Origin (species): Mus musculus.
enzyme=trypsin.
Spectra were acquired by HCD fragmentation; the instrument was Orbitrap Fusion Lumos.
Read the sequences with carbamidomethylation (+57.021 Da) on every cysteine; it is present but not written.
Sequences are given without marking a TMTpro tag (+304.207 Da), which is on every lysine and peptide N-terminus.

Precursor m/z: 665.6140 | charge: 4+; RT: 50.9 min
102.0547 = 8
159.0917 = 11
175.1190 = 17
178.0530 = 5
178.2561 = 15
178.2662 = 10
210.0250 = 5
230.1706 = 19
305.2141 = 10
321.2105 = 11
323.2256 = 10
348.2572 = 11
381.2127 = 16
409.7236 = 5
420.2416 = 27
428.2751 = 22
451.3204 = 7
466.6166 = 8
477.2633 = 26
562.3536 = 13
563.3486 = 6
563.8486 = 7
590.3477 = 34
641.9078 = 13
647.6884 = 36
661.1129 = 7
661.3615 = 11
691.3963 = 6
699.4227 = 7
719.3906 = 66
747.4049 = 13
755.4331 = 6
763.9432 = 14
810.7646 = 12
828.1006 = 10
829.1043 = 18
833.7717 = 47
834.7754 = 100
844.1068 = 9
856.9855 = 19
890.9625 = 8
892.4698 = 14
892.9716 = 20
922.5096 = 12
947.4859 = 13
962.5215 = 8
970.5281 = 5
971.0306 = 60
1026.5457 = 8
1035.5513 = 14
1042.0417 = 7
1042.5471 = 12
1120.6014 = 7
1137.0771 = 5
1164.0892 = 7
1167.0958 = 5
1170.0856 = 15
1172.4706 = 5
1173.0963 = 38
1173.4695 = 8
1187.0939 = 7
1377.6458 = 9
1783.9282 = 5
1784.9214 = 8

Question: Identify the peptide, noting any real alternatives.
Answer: DGIEPMWEDEKNKR 0.99

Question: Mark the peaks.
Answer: 175.12 [y1], 641.91 [y5++], 428.28 [y5+++], 699.42 [y6++], 466.62 [y6+++], 763.94 [y7++], 856.99 [y8++], 922.51 [y9++], 971.03 [y10++], 647.69 [y10+++], 1035.55 [y11++], 1120.60 [y13++], 747.40 [y13+++], 420.24 [b1], 477.26 [b2], 590.35 [b3], 719.39 [b4], 947.49 [b6], 755.43 [y7-NH3++], 962.52 [y10-NH3++], 1026.55 [y11-H2O++], 562.35 [a3], 691.40 [a4], 661.11 [p-H2O++++], 661.36 [p-NH3++++], 102.05 [imm E], 159.09 [imm W], 305.21 [intact tag]

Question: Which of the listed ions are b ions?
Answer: b1, b2, b3, b4 and b6.